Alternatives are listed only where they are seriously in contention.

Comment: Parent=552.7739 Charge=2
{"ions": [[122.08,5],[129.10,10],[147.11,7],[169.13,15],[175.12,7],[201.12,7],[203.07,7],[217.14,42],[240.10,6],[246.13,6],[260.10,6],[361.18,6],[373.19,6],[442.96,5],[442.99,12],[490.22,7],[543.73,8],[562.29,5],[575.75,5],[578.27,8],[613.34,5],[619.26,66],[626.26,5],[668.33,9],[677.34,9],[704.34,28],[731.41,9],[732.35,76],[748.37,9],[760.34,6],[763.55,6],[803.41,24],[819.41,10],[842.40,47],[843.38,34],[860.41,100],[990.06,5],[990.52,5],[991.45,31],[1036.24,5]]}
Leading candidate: IMQIEEEGR [0.99]
Mods: none
Molecular formula: C45H77N13O17S
Monoisotopic mass: 1103.5281 Da
Backbone bonds with an ion: 7 of 8
Neutral mass: 1103.533 Da
Order not shown by the fragments: E7-G8
Fragment matches: [(175.12, "y1"), (217.14, "a2"), (260.10, "internal MQ"), (361.18, "y3"), (373.19, "b3"), (490.22, "y4"), (619.26, "y5"), (732.35, "y6"), (842.40, "y7-18"), (843.38, "y7-17"), (860.41, "y7"), (991.45, "y8")]

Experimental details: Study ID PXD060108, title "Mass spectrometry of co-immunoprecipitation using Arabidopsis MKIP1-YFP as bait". The biological material was derived from Arabidopsis thaliana. The sample: strain: Col-0; extract: anti-YFP co-immunoprecipitate. Enzyme: trypsin. Instrument | Q Exactive. Where isotope peaks gave a fragment's charge, it was converted to its singly charged m/z.